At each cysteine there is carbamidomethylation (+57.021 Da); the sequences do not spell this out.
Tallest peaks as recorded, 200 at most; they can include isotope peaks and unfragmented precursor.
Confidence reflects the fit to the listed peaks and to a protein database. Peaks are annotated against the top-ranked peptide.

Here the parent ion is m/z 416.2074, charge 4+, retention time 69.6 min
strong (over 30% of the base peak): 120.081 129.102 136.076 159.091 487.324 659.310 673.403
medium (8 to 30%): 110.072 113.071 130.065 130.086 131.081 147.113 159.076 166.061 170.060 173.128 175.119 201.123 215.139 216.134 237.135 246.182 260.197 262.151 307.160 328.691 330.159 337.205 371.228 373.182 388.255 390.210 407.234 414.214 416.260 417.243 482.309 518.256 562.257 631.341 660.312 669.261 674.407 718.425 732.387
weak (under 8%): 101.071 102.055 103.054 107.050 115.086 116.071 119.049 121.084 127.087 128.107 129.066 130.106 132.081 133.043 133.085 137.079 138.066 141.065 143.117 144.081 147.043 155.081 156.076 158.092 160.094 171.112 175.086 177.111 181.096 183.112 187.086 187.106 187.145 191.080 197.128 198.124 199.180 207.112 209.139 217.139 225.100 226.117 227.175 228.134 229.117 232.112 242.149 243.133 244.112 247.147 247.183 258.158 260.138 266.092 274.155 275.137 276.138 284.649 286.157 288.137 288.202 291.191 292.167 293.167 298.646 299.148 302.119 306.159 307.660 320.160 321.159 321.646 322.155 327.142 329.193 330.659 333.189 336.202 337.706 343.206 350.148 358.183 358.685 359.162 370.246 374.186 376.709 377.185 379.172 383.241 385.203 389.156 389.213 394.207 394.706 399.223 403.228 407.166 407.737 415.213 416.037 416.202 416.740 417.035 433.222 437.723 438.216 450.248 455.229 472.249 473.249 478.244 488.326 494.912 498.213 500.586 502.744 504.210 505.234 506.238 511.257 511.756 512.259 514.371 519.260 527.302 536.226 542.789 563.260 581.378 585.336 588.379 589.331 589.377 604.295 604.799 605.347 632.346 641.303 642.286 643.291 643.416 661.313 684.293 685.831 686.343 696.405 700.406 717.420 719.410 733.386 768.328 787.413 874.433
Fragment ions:
- 175.119: y1 +R
- 262.151: y2 +S
- 390.210: y3 +Q
- 505.234: y4 +D
- 562.257: y5 +G
- 659.310: y6 +P
- 330.159: y6++
- 787.413: y7 +K
- 394.207: y7++
- 874.433: y8 +S
- 437.723: y8++
- 511.257: y9++ +F
- 604.295: y10++ +W
- 685.831: y11++ +Y
- 292.167: b2 +YK
- 455.229: b3 +Y
- 641.303: b4 +W
- 321.159: b4++
- 158.092: y1-NH3
- 373.182: y3-NH3
- 642.286: y6-NH3
- 321.646: y6-NH3++
- 385.203: y7-H2O++
- 502.744: y9-NH3++
- 274.155: b2-H2O
- 275.137: b2-NH3
- 478.244: KYW internal
- 101.071: imm(Q)
- 120.081: imm(F)
- 136.076: imm(Y)
- 159.091: imm(W)
- 121.084: imm(F) isotope
- 137.079: imm(Y) isotope
- 160.094: imm(W) isotope
- 293.167: b2 isotope
- 330.659: y6++ isotope
- 374.186: y3-NH3 isotope
- 394.706: y7++ isotope
- 511.756: y9++ isotope
- 512.259: y9++ 2nd isotope
- 563.260: y5 isotope
- 604.799: y10++ isotope
- 643.291: y6-NH3 isotope
- 660.312: y6 isotope
- 661.313: y6 2nd isotope
Match: YKYWFSKPGDQSR - 99%
PTMs: none; Elemental formula: C78H108N20O21; Error: +0.4 ppm; Intensity explained: 31%; Backbone bonds with an ion: 11 of 12; Protein match: Lipase maturation factor 2 (Lmf2, Q8C3X8); Location: 561-573; Order not fixed by the main ion series: Y1-K2

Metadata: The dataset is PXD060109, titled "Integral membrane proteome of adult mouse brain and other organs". Species: Mus musculus. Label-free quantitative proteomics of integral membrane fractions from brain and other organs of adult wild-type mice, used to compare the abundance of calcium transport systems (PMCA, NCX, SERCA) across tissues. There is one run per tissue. Protein cleavage by trypsin.